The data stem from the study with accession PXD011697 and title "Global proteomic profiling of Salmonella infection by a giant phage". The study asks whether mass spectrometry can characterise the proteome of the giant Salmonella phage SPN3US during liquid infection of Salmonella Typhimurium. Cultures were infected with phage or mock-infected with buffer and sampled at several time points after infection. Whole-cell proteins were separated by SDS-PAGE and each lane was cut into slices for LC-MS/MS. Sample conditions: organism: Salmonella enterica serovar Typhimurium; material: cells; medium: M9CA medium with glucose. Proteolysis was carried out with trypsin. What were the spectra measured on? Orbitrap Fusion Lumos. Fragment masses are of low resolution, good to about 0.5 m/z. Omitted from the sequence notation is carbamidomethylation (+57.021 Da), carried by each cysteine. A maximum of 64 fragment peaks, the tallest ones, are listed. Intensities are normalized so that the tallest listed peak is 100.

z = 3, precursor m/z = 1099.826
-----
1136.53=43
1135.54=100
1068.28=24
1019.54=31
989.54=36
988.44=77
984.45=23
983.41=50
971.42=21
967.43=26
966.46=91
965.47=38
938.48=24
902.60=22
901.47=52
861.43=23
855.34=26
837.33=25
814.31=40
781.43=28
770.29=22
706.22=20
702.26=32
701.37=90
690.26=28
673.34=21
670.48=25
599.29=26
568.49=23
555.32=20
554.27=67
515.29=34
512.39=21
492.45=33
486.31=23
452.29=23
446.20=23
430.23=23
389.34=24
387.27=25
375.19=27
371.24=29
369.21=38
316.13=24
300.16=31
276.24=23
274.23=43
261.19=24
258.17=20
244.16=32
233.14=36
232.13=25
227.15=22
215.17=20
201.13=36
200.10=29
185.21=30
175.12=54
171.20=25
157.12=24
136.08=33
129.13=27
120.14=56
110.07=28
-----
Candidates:
1. QFQQHEGQPYNAEDFDDIFSSIFGQHGR [confident, 99%]
PTMs: none | Intensity explained: 55% | Bond coverage: 12 of 27 | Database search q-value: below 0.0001 | Order taken from the database: Q1-F2, Q3-G7, P9-I18, G24-Q25
Fragment annotation:
110.07 imm H
120.14 imm F
136.08 imm Y
157.12 y1-18
175.12 y1
185.21 y3^2+
215.17 y2-17
232.13 y2
258.17 b2-18
276.24 b2
369.21 y3
492.45 b8^2+
554.27 y5
555.32 y5 iso1
568.49 y10^2+
701.37 y6
702.26 y6 iso1
814.31 y7
837.33 b7-18 or b14^2+
855.34 b7
901.47 y8
902.60 y8 iso1
965.47 y25^3+ or b8-18
971.42 y9-17 or y17^2+
983.41 b8
984.45 b8 iso1
988.44 y9
989.54 y9 iso1
1135.54 y10
1136.53 y10 iso1